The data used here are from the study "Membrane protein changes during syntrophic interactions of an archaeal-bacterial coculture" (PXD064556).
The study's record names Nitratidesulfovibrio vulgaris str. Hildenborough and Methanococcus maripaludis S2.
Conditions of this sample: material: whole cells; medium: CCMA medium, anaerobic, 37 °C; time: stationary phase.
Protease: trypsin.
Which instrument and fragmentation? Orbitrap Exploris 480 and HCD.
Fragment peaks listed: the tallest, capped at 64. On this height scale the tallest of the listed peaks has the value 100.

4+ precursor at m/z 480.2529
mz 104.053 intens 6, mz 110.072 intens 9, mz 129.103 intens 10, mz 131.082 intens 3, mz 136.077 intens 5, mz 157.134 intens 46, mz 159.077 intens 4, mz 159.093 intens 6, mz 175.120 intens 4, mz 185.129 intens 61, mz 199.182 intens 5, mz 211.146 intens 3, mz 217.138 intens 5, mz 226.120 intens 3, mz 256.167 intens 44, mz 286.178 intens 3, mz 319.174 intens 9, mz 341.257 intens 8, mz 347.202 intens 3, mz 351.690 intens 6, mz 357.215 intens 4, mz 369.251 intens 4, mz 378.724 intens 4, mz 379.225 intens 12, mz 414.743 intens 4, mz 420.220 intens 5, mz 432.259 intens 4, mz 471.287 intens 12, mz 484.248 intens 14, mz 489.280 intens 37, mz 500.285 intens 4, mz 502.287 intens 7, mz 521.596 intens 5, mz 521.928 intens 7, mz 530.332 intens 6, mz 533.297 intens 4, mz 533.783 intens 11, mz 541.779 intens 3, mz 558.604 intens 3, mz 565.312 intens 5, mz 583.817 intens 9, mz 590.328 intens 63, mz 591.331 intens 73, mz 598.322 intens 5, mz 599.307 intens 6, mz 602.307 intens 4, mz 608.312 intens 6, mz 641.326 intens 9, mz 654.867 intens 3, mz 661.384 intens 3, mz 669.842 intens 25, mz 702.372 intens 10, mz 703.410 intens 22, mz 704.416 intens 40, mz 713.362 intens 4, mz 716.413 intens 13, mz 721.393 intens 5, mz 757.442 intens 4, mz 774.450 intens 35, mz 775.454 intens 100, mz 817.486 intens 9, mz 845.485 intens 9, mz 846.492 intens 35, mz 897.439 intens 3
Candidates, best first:
1. LLEHDIMVAGHHINYR - 0.90
PTMs: none
Monoisotopic mass: 1916.9679 Da
Error: +7.6 ppm
Protein match: L-aspartate oxidase (nadB, Q72B29)
Organism: Nitratidesulfovibrio vulgaris
Measured neutral mass: 1916.982 Da
Order taken from the database: L2-E3, A9-G10, I13-Y15
Explained peaks: 104.053 is Imm-M, 110.072 is Imm-H, 136.077 is Imm-Y, 175.120 is y1, 199.182 is a2, 351.690 is y5²⁺, 420.220 is y6²⁺, 484.248 is y8²⁺, 521.596 is y13³⁺, 521.928 is y13³⁺ isotope, 533.783 is y9²⁺, 565.312 is y4, 599.307 is y10²⁺, 602.307 is y15³⁺, 608.312 is b5, 702.372 is y5, 713.362 is y12²⁺, 721.393 is b6
Probable second peptide in the scan: LAALTGLGSR (2+), giving 185.129 is b2, 256.167 is b3, 319.174 is y3, 369.251 is b4, 432.259 is y4, 489.280 is y5, 590.328 is y6, 703.410 is y7, 774.450 is y8, 845.485 is y9